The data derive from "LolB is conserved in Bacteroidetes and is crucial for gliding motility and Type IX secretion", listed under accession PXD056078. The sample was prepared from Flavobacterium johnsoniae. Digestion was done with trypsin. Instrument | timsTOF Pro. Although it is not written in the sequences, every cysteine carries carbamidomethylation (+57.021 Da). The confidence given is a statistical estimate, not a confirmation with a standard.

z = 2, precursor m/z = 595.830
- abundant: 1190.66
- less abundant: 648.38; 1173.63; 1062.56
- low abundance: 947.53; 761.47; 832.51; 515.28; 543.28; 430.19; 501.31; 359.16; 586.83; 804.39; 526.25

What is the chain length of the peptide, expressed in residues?
10 residues long.

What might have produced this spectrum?
- KDDAIFNVLR (very strong)

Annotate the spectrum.
b3 = 359.16 | b4 = 430.19 | y4 = 501.31 | b5-NH3 = 526.25 | b5 = 543.28 | parent-H2O^2+ = 586.83 | y5 = 648.38 | y6 = 761.47 | b7 = 804.39 | y7 = 832.51 | y8 = 947.53 | y9 = 1062.56 | parent = 1190.66

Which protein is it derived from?
Glutamine synthetase type III (BKM63_12630, A0A1J7BRR6), residues 515 to 524; it is shared, with other genes numbering 1.

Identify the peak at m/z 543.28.
m/z 543.28 represents b5, namely the first 5 residues (KDDAI), charge 1+.

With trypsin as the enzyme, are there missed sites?
The missed-cleavage count is 1, with no cut after K1.